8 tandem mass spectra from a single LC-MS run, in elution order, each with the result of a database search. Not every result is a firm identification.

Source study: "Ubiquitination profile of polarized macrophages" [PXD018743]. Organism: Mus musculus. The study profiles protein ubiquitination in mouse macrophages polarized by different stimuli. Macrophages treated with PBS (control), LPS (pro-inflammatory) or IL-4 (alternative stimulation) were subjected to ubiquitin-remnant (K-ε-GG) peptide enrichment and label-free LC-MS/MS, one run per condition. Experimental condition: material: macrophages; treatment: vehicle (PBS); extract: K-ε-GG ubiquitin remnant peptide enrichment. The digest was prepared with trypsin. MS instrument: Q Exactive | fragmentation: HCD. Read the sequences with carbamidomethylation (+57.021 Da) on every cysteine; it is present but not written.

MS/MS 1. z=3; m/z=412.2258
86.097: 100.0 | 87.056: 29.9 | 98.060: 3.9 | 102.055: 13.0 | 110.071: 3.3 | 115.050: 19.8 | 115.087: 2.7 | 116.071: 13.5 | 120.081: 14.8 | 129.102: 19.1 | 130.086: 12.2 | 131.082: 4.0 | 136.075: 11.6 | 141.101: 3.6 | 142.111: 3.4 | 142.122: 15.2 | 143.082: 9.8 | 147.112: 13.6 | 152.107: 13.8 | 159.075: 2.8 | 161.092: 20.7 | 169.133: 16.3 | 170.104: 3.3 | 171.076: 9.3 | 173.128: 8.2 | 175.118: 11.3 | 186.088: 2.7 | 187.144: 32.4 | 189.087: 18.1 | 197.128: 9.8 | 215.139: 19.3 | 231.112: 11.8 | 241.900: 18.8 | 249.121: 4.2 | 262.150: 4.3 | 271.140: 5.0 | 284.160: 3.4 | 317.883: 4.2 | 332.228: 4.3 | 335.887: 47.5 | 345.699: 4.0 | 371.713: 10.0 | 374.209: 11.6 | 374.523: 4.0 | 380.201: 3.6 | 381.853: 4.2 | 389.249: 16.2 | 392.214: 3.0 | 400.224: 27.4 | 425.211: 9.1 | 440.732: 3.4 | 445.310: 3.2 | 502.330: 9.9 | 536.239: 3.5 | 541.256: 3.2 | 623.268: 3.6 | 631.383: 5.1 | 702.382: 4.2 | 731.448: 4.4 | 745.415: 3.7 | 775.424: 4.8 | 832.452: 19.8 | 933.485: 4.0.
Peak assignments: [(147.11, "y1"), (389.25, "y2"), (502.33, "y3"), (631.38, "y4"), (745.42, "y5"), (832.45, "y6"), (933.49, "y7"), (215.14, "b2"), (129.10, "y1-H2O"), (130.09, "y1-NH3"), (197.13, "b2-H2O"), (284.16, "b3-H2O"), (187.14, "a2"), (86.10, "L/I immonium"), (87.06, "N immonium"), (102.06, "E immonium")]
Likeliest peptide: LTSTSNELK[GG]K
Assignment confidence: 0.99
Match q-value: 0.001

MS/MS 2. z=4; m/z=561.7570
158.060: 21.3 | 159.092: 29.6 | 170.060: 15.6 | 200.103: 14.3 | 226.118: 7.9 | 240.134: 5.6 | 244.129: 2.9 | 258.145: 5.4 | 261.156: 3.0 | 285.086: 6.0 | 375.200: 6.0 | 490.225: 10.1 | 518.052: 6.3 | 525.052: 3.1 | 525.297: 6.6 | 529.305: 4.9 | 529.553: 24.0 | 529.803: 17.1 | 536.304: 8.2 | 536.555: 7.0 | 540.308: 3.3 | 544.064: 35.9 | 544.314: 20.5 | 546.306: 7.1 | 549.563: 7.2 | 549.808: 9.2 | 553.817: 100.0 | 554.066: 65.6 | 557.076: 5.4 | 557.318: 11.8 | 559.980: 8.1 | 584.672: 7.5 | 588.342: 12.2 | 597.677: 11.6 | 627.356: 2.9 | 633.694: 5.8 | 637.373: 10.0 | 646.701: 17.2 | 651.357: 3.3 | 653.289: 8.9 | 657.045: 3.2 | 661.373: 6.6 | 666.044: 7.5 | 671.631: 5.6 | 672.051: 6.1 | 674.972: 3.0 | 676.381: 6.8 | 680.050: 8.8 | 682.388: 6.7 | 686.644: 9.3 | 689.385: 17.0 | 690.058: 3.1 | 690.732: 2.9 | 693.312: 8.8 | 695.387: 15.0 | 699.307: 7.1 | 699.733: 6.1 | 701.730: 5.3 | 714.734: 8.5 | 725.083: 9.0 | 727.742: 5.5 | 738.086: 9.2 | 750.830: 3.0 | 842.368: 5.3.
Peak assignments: [(261.16, "y2"), (375.20, "y3"), (490.23, "y4"), (653.29, "y5"), (693.31, "y10 2+"), (750.83, "y11 2+"), (686.64, "y16 3+"), (244.13, "y2-NH3"), (842.37, "b7-NH3"), (159.09, "W immonium")]
Likeliest peptide: WDSNKIDHHTDK[GG]YDNNK
Assignment confidence: 0.90
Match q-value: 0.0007
From protein: Coagulation factor XIII A chain (F13a1, Q8BH61)
Species: Mus musculus

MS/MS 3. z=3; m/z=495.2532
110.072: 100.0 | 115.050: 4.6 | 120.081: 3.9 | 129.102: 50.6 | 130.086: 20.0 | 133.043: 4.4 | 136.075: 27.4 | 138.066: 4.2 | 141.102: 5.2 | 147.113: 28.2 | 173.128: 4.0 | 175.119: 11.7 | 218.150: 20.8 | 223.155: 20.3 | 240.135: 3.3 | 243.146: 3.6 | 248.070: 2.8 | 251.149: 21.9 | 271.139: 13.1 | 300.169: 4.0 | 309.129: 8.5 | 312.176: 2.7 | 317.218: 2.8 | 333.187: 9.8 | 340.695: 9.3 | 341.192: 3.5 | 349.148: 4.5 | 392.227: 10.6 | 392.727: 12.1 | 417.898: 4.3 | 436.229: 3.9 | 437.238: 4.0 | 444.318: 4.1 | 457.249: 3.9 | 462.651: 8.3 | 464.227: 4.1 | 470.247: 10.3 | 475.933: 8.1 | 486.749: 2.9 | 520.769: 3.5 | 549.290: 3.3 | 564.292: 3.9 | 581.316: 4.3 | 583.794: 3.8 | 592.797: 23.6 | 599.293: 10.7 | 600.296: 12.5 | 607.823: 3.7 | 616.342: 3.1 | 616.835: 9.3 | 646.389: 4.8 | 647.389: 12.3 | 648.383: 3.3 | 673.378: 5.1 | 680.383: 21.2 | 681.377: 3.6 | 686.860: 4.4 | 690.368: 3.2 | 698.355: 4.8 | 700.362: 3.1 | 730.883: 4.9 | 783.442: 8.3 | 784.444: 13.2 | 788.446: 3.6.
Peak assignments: [(175.12, "y1"), (333.19, "y3"), (470.25, "y4"), (680.38, "y6"), (340.70, "y6 2+"), (464.23, "y8 2+"), (520.77, "y9 2+"), (592.80, "y11 2+"), (300.17, "b2"), (583.79, "y11-H2O 2+"), (110.07, "H immonium"), (133.04, "C(cam) immonium")]
Likeliest peptide: GK[GG]GSLSCPLHASR
Assignment confidence: 0.99
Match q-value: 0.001
From protein: DNA polymerase iota (Poli, Q6R3M4)
Species: Mus musculus

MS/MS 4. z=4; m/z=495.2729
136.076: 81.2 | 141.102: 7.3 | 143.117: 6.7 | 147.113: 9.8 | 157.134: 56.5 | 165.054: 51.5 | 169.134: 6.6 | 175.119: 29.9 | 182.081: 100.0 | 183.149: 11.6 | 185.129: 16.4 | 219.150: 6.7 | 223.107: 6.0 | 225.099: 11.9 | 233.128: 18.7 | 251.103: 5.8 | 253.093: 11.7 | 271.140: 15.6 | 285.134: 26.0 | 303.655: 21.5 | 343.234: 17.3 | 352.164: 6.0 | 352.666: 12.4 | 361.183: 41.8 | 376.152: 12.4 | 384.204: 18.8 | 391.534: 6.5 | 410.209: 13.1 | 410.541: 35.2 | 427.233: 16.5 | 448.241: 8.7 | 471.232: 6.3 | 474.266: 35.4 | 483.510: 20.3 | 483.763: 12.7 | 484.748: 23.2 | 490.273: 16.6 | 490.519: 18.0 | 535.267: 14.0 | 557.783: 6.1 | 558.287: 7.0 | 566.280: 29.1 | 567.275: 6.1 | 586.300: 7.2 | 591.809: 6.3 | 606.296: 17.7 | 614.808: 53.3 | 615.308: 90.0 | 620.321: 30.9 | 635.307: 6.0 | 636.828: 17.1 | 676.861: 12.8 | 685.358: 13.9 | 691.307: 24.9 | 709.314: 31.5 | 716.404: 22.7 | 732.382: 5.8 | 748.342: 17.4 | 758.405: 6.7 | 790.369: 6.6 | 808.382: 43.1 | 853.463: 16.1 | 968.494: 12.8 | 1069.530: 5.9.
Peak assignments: [(147.11, "y1"), (343.23, "y3"), (758.41, "y7"), (1069.53, "y10"), (535.27, "y10 2+"), (591.81, "y11 2+"), (620.32, "y12 2+"), (676.86, "y13 2+"), (185.13, "b2"), (732.38, "b13 2+"), (157.13, "a2")]
Likeliest peptide: AIAK[GG]QLGISSHENATPVK
Assignment confidence: 0.99
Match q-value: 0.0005
From protein: WD repeat and FYVE domain-containing protein 3 (Wdfy3, Q6VNB8)
Species: Mus musculus

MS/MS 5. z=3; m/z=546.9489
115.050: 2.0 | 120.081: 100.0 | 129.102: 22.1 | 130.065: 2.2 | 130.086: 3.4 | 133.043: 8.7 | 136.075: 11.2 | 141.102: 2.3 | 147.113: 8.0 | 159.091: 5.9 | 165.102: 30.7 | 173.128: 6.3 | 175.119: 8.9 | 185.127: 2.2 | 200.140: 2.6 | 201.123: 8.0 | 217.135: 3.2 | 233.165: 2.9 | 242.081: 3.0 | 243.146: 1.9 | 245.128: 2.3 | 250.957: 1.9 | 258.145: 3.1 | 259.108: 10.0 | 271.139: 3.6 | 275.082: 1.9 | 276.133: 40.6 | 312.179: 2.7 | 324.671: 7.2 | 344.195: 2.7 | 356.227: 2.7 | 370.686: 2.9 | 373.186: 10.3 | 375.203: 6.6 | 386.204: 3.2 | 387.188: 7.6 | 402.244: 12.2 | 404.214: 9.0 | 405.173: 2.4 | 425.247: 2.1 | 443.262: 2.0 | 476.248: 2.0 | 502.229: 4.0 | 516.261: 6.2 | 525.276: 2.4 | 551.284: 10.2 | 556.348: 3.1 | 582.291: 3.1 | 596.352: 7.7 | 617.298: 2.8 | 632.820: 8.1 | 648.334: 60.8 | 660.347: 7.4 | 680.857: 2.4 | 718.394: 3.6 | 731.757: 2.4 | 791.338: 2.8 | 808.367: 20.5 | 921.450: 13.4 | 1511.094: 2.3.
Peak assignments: [(147.11, "y1"), (404.21, "y3"), (551.28, "y4"), (648.33, "y5"), (324.67, "y5 2+"), (808.37, "y6"), (921.45, "y7"), (582.29, "y8 2+"), (632.82, "y9 2+"), (276.13, "b2"), (375.20, "b3"), (476.25, "b4"), (718.39, "b5"), (129.10, "y1-H2O"), (130.09, "y1-NH3"), (258.15, "y2-H2O"), (386.20, "y3-H2O"), (387.19, "y3-NH3"), (791.34, "y6-NH3"), (259.11, "b2-NH3"), (173.13, "int(VT-CO)"), (201.12, "int(VT)"), (217.14, "int(PF-CO)"), (245.13, "int(PF)"), (344.20, "int(TK[GG])"), (356.23, "int(K[GG]L)"), (373.19, "int(PFQ)"), (443.26, "int(VTK[GG])"), (502.23, "int(PFQE)"), (516.26, "int(K[GG]LC)"), (556.35, "int(VTK[GG]L)"), (120.08, "F immonium"), (133.04, "C(cam) immonium")]
Likeliest peptide: FQVTK[GG]LCPFQEK
Assignment confidence: 0.99
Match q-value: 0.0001
From protein: General transcription factor IIH subunit 1 (Gtf2h1, Q9DBA9)
Species: Mus musculus

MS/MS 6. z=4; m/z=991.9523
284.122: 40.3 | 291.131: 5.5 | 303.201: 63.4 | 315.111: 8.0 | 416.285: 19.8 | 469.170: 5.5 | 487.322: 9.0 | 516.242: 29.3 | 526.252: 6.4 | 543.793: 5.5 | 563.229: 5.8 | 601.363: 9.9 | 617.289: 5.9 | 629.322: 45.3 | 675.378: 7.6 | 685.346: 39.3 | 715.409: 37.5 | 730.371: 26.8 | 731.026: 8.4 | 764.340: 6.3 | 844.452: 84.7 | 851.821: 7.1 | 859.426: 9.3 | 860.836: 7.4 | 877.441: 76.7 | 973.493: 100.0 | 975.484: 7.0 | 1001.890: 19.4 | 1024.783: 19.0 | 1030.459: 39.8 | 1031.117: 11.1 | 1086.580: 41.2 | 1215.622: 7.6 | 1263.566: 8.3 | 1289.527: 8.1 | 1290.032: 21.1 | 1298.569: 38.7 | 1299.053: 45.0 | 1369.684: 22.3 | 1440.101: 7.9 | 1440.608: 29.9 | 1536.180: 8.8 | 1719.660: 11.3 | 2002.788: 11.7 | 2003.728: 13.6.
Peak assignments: [(303.20, "y3"), (416.29, "y4"), (487.32, "y5"), (601.36, "y6"), (715.41, "y7"), (844.45, "y8"), (973.49, "y9"), (1086.58, "y10"), (543.79, "y10 2+"), (1215.62, "y11"), (1369.68, "y13"), (685.35, "y13 2+"), (1263.57, "y23 2+"), (516.24, "b4"), (629.32, "b5"), (730.37, "b6"), (877.44, "b7"), (1298.57, "b22 2+"), (1440.10, "b25 2+"), (1536.18, "y28-NH3 2+"), (859.43, "b7-H2O"), (1289.53, "b22-H2O 2+"), (1290.03, "b22-NH3 2+"), (284.12, "int(PGE)"), (315.11, "int(PGC)"), (526.25, "int(PGELE)"), (563.23, "int(PGCFT)")]
Likeliest peptide: SDAK[GG]ITFPGCFTNSCCSHPLSNPGELEENNAIGVK
Assignment confidence: 0.90
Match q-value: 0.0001
From protein: Isopentenyl-diphosphate Delta-isomerase 1 (Idi1, P58044)
Species: Mus musculus

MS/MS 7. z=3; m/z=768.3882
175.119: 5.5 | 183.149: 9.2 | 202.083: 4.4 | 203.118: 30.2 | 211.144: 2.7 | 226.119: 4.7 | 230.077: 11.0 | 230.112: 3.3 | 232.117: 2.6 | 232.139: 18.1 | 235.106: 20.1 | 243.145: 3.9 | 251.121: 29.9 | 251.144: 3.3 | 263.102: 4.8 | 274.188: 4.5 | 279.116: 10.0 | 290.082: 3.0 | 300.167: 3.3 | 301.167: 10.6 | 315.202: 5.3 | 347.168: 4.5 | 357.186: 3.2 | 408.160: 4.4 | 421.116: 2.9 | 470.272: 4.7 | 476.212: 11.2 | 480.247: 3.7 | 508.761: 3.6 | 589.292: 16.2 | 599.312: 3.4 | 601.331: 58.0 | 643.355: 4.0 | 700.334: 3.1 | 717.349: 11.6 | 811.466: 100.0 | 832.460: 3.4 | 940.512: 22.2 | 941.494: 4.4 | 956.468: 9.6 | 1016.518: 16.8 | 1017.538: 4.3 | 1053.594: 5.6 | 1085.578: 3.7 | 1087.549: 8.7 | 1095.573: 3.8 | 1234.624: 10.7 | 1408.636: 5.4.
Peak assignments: [(175.12, "y1"), (274.19, "y2"), (601.33, "y5"), (301.17, "y5 2+"), (811.47, "y7"), (940.51, "y8"), (1053.59, "y9"), (279.12, "b2"), (408.16, "b3"), (251.12, "a2"), (183.15, "int(PI-CO)"), (211.14, "int(PI)"), (290.08, "int(EC)"), (357.19, "int(NK[GG])"), (470.27, "int(LNK[GG])"), (599.31, "int(NK[GG]LE)")]
Likeliest peptide: FMECVNLNK[GG]LEPIPTEVR
Assignment confidence: 0.90
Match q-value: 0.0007
From protein: Phospholipid-transporting ATPase ABCA1 (Abca1, P41233)
Species: Mus musculus

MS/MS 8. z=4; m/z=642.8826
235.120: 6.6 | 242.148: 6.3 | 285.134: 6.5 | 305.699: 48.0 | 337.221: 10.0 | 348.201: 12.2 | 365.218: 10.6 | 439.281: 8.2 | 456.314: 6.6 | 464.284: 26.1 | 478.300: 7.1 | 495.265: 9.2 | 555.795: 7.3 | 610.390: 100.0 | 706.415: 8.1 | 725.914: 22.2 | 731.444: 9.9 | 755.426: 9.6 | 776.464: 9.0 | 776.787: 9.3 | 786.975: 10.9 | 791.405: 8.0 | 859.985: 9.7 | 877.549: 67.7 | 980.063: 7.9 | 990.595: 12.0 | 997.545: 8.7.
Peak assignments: [(456.31, "y4"), (610.39, "y6"), (305.70, "y6 2+"), (877.55, "y9"), (439.28, "y9 2+"), (786.98, "y14 2+"), (990.60, "y17 2+"), (706.42, "y18 3+"), (776.46, "y20 3+"), (242.15, "b3"), (980.06, "b17 2+"), (285.13, "int(HF)"), (348.20, "int(PLH)"), (365.22, "int(PGLP)"), (464.28, "int(PGPLV)"), (755.43, "int(PLHFFI)")]
Likeliest peptide: AGLPLHFFIKPDK[GG]LPGLPGPLVK
Assignment confidence: 0.60
Alternative assignments: AGLPLHFFIK[GG]PDKLPGLPGPLVK - 0.30
Localization is not certain.
From protein: Macrophage-expressed gene 1 protein (Mpeg1, A1L314)
Species: Mus musculus